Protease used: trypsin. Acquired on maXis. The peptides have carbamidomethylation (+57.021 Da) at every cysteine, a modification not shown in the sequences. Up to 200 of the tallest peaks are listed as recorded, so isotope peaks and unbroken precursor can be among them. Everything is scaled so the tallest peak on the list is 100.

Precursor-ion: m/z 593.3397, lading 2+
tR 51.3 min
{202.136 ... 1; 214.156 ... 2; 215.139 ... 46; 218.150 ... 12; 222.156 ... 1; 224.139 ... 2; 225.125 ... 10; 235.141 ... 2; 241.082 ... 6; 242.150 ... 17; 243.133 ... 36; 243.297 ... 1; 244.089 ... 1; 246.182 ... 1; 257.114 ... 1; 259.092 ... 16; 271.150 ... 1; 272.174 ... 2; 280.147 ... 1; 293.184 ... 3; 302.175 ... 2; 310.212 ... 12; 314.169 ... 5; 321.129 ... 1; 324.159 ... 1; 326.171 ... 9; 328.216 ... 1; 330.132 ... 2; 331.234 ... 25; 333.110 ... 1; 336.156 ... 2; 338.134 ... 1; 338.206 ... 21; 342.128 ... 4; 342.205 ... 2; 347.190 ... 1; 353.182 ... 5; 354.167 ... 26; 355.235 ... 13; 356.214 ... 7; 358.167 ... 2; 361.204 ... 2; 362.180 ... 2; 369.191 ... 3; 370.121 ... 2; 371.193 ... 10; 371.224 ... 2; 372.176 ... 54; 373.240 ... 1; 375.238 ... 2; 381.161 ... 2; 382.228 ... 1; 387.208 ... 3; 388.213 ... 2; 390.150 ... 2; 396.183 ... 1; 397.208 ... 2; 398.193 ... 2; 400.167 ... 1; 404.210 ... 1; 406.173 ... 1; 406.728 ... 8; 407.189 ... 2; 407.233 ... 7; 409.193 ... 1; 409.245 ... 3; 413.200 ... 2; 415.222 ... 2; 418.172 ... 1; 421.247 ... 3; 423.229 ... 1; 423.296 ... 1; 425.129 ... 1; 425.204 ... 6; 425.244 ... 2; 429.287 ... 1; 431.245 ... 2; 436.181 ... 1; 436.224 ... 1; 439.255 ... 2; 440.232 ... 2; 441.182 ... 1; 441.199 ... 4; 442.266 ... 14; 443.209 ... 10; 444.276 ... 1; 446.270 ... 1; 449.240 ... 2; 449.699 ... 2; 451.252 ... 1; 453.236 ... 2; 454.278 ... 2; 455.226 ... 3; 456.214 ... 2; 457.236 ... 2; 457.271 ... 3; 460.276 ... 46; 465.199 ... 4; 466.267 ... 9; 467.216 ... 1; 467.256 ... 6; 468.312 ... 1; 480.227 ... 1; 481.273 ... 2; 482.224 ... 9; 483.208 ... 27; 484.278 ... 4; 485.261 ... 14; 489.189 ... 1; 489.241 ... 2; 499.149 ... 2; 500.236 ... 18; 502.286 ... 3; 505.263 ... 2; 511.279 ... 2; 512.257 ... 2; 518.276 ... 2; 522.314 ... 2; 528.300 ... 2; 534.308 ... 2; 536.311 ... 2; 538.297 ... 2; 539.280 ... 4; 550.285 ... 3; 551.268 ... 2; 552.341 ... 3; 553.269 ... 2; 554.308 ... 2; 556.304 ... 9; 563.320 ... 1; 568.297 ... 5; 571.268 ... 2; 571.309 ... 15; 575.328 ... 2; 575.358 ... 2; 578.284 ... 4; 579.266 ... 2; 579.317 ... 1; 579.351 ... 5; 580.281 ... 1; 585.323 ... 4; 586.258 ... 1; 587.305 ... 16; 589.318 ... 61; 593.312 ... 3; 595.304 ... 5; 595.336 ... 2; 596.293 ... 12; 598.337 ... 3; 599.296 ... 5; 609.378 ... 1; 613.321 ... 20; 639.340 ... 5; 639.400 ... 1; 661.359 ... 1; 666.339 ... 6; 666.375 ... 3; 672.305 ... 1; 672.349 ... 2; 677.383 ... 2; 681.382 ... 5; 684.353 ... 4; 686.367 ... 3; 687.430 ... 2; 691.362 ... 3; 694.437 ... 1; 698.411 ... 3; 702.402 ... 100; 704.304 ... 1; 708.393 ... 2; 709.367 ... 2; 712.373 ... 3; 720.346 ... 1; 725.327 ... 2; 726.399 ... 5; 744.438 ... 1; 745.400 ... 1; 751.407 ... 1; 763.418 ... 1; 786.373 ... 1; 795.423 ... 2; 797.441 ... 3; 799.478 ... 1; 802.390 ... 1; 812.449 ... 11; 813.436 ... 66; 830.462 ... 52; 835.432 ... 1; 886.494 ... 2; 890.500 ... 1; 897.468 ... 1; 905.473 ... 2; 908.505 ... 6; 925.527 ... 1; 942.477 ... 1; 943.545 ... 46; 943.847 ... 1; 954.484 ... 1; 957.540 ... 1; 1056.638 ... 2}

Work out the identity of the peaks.
218.150: y2 +AK, 331.234: y3 +L, 460.276: y4 +E, 589.318: y5 +E, 702.402: y6 +L, 830.462: y7 +Q, 943.545: y8 +L, 1056.638: y9 +L, 243.133: b2 +EL, 356.214: b3 +L, 484.278: b4 +Q, 726.399: b6 +LE, 442.266: y4-18, 571.309: y5-18, 812.449: y7-18, 813.436: y7-17, 406.728: y7-18^2, 925.527: y8-18, 225.125: b2-18, 338.206: b3-18, 466.267: b4-18, 579.351: b5-18, 708.393: b6-18, 215.139: a2, 698.411: a6, 214.156: int(LQ-28), 241.082: int(EE-18), 242.150: int(LQ), 259.092: int(EE), 314.169: int(ELA), 353.182: int(QLE-18), 354.167: int(LEE-18), 355.235: int(LLQ), 371.193: int(QLE), 372.176: int(LEE), 485.261: int(LEEL), 500.236: int(QLEE), 407.233: y7-18^2+i

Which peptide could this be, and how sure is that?
ELLQLEELAK
Reliability: 0.99

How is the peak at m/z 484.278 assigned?
The identity of the m/z 484.278 peak is b4: the first 4 residues (ELLQ), charge 1+.

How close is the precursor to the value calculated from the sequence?
Computed m/z 593.3399, giving -0.3 ppm error.

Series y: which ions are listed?
y2, y3, y4, y5, y6, y7, y8 and y9.